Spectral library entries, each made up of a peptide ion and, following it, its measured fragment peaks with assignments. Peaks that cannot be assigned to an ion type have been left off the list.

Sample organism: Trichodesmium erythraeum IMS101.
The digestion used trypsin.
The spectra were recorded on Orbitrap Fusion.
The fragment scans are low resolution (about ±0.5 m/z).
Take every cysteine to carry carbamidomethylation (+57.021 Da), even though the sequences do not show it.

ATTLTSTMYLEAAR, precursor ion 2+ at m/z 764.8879
- Ion at 1256.54, int. 10 y11 iso1
- Ion at 1255.52, int. 19 y11
- Ion at 1143.43, int. 40 y10 iso1
- Ion at 1142.46, int. 100 y10
- Ion at 1042.37, int. 29 y9 iso1
- Ion at 1041.38, int. 72 y9
- Ion at 955.40, int. 11 y8 iso1
- Ion at 954.34, int. 40 y8
- Ion at 854.37, int. 13 y7 iso1
- Ion at 853.34, int. 34 y7
- Ion at 722.26, int. 33 y6
- Ion at 619.25, int. 9 y11-H2O++
- Ion at 559.29, int. 18 y5
- Ion at 446.18, int. 11 y4
- Ion at 369.12, int. 10 b4-H2O
- Ion at 317.11, int. 17 y3
- Ion at 256.03, int. 45 b3-H2O
- Ion at 175.04, int. 20 y1
- Ion at 173.07, int. 13 b2
Conf.: 0.99

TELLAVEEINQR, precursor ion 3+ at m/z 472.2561
- Ion at 789.32, int. 22 y6 iso1
- Ion at 788.26, int. 52 y6
- Ion at 771.29, int. 13 y6-H2O iso1
- Ion at 770.28, int. 30 y6-H2O
- Ion at 660.27, int. 14 y5 iso1
- Ion at 659.26, int. 59 y5
- Ion at 641.25, int. 20 y5-H2O
- Ion at 531.23, int. 22 y4 iso1
- Ion at 530.20, int. 81 y4
- Ion at 528.17, int. 29 b5
- Ion at 513.16, int. 26 y4-NH3
- Ion at 510.15, int. 25 b5-H2O
- Ion at 500.24, int. 13 a5 or b9++
- Ion at 457.15, int. 15 b4
- Ion at 418.11, int. 28 y3 iso1
- Ion at 417.12, int. 100 y3
- Ion at 400.08, int. 29 y3-NH3
- Ion at 344.11, int. 49 b3
- Ion at 326.09, int. 13 b3-H2O
- Ion at 303.09, int. 13 y2
- Ion at 286.05, int. 18 y2-NH3
- Ion at 231.04, int. 39 b2
- Ion at 203.05, int. 18 a2
- Ion at 175.03, int. 19 y1
Conf.: 0.99

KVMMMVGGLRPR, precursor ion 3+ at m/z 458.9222
- Ion at 885.42, int. 13 y8
- Ion at 754.33, int. 19 y7
- Ion at 655.30, int. 15 y6
- Ion at 624.21, int. 32 y11++
- Ion at 598.27, int. 10 y5
- Ion at 574.20, int. 100 y10++
- Ion at 508.69, int. 19 y9++
- Ion at 443.21, int. 28 y8++
- Ion at 328.16, int. 16 y6++
- Ion at 272.05, int. 10 y2
- Ion at 175.06, int. 24 y1
Conf.: 0.99

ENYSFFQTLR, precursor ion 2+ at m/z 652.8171
- Ion at 1062.41, int. 17 y8 iso1
- Ion at 1061.44, int. 47 y8
- Ion at 898.34, int. 100 y7
- Ion at 812.32, int. 31 y6 iso1
- Ion at 811.30, int. 87 y6
- Ion at 665.24, int. 26 y5 iso1
- Ion at 664.27, int. 89 y5
- Ion at 517.22, int. 39 y4
- Ion at 500.18, int. 15 y4-NH3
- Ion at 476.06, int. 11 b4-H2O
- Ion at 389.18, int. 30 y3
- Ion at 372.11, int. 10 y3-NH3
- Ion at 288.12, int. 13 y2
- Ion at 243.99, int. 31 b2
- Ion at 226.03, int. 51 b2-H2O
- Ion at 216.02, int. 12 a2
- Ion at 175.09, int. 28 y1
- Ion at 136.05, int. 56 imm(Y)
Conf.: 0.99